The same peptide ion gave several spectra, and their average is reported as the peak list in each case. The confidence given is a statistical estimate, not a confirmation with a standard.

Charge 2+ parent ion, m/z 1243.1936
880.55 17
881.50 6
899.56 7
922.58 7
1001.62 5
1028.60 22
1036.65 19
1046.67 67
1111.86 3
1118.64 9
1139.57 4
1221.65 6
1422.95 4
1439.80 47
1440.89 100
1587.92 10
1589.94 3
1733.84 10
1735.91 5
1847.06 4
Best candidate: [+304.2054]-YSEITFPILAPDPATNK[+304.2054] 0.60; or something unlisted 0.40
Fragment ions:
880.55 17 b5-H2O
881.50 6 b5-H2O 13C
899.56 7 unknown
922.58 7 unknown
1001.62 5 unknown
1028.60 22 y7-H2O or b6-NH3
1036.65 19 unknown
1046.67 67 y7
1111.86 3 unknown
1118.64 9 unknown
1139.57 4 unknown
1221.65 6 unknown
1422.95 4 y11-H2O
1439.80 47 b10
1440.89 100 y11
1587.92 10 y12
1589.94 3 unknown
1733.84 10 unknown
1735.91 5 unknown
1847.06 4 unknown

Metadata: Sample species: Arabidopsis thaliana. Fragmentation was carried out by CID. Fragments were measured at unit resolution, so match them within 0.5 m/z.